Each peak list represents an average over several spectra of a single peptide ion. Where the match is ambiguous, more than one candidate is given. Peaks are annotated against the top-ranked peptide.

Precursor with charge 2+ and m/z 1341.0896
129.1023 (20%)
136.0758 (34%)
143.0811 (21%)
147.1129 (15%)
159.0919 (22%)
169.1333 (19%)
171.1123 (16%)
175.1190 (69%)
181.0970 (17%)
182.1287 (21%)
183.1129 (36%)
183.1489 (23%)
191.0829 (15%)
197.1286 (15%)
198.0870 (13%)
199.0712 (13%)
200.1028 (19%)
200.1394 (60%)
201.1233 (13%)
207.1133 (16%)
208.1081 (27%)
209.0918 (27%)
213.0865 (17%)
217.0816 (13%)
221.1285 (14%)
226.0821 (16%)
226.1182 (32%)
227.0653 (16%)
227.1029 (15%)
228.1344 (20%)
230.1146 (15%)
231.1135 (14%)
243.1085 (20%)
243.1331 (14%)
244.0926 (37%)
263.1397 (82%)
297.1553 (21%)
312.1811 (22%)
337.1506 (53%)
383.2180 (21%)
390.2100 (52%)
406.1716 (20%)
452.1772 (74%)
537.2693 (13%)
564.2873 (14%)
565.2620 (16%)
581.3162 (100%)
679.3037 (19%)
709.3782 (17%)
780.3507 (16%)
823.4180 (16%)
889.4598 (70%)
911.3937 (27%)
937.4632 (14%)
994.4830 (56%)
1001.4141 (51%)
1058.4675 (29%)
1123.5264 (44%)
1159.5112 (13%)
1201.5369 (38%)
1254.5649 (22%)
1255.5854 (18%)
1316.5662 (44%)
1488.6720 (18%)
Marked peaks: 175.1190 = y1; 208.1081 = b2-18; 209.0918 = b2-17; 226.1182 = b2; 312.1811 = y2; 337.1506 = b3-17; 383.2180 = y3; 452.1772 = b4-17; 565.2620 = b5-17; 581.3162 = y5; 679.3037 = b6-18; 709.3782 = y6; 780.3507 = b7-18; 823.4180 = y7; 937.4632 = y8; 994.4830 = y9; 1123.5264 = y10; 1254.5649 = y11; 1255.5854 = y11 M+1; 1488.6720 = y13
First choice: QPQDIDTM[Oxidation]FTFSMEGNNQPTAHR
Chance of being right: 0.85
Runners-up: QPQDIDTMFTFSM[Oxidation]EGNNQPTAHR (prob. 0.15)
PTMs: oxidation on M8; Formula: C112H169N33O40S2; Intensity explained: 38%; Bonds covered: 12 of 22

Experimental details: This sample is of Escherichia coli origin. These are HCD spectra.